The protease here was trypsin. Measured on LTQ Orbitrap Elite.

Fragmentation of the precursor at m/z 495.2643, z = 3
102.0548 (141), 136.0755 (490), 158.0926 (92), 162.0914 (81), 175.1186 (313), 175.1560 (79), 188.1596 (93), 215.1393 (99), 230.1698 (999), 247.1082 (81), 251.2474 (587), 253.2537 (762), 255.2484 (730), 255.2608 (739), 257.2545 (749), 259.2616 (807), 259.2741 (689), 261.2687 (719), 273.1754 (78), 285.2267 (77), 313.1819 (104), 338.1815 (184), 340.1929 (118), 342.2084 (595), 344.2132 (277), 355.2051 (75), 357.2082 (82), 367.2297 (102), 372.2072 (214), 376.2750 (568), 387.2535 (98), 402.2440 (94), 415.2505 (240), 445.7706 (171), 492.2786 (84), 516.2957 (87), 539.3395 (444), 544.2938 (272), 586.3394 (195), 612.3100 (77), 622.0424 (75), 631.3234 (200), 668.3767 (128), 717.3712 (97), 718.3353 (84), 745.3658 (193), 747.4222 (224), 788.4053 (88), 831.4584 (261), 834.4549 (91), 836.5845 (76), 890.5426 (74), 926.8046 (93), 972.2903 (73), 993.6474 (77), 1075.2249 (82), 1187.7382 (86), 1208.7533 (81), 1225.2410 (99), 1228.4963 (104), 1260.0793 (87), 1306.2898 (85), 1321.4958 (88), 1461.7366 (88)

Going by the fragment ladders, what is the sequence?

Neutral precursor mass: 1482.771 Da, from m/z 495.2643 at charge 3+.

The y ladder begins at 19.018 (water plus a proton) and is read from the C-terminus:
y1 376.2750: +357.2572 = K(+229.16)
y2 539.3395: +163.0645 = Y
y3 668.3767: +129.0372 = E
Step from the final y ion to the whole peptide (MH+): 815.40 = a gap, left open

b series read N-terminus first; origin at a proton (1.007):
b1 344.2132: +343.2059 = N with the terminal +229.16
b2 415.2505: +71.0373 = A
b3 544.2938: +129.0433 = E
b4 631.3234: +87.0296 = S
b5 745.3658: +114.0424 = N

The complement of y 668.3767 lies 71.04 from b 745.3658: A

Result: (+229.16)-NAESNAEYK(+229.16), 1482.772 Da (calculated).

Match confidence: high
Matched peaks:
230.1698	cleaved tag
376.2750	y1
136.0755	Y immonium
539.3395	y2
344.2132	b1
544.2938	b3
415.2505	b2
631.3234	b4
745.3658	b5
102.0548	E immonium
668.3767	y3
387.2535	a2
717.3712	a5
516.2957	a3